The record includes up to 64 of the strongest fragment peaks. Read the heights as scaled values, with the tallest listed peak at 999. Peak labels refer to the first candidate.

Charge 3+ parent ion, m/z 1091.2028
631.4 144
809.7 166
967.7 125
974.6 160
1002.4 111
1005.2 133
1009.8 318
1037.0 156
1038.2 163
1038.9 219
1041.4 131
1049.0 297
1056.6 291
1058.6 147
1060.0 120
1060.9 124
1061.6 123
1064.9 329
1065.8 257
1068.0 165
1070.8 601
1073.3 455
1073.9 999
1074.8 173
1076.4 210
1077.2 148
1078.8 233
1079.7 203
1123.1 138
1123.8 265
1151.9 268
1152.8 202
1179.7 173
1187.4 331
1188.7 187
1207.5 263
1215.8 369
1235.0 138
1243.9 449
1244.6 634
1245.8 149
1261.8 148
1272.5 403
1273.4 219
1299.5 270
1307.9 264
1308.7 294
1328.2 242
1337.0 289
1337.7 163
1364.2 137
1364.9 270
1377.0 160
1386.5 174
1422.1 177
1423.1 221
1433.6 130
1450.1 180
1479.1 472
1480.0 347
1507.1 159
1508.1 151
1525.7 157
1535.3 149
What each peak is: [(1061.6, "y8"), (631.4, "y10 2+ +AE"), (809.7, "y14 2+"), (1009.8, "y18 2+"), (1073.9, "y19 2+ +Q"), (1123.1, "y20 2+ +V"), (1187.4, "y21 2+ +Q"), (1243.9, "y22 2+ +L"), (1307.9, "y23 2+ +Q"), (1364.2, "y24 2+ +L"), (1422.1, "y25 2+ +D"), (1479.1, "y26 2+ +N"), (1525.7, "b13"), (1041.4, "b19 2+"), (1386.5, "b24 2+"), (1450.1, "b25 2+ +Q"), (1244.6, "y10-NH3"), (1308.7, "b11-NH3"), (1245.8, "y10-NH3 M+1")]
Best candidate: EK[Carboxymethyl]NDLQLQVQAEAEGLADAEERC[Carbamidomethyl]DQLIK
ID confidence: doubtful

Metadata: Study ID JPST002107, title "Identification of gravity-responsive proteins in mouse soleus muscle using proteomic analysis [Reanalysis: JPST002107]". Sample species: Mus musculus. Protein digestion was performed with trypsin. Peptides were fragmented with CID and the spectra were recorded on LTQ Orbitrap Elite. Low-resolution MS/MS; allow 0.5 m/z on fragment masses.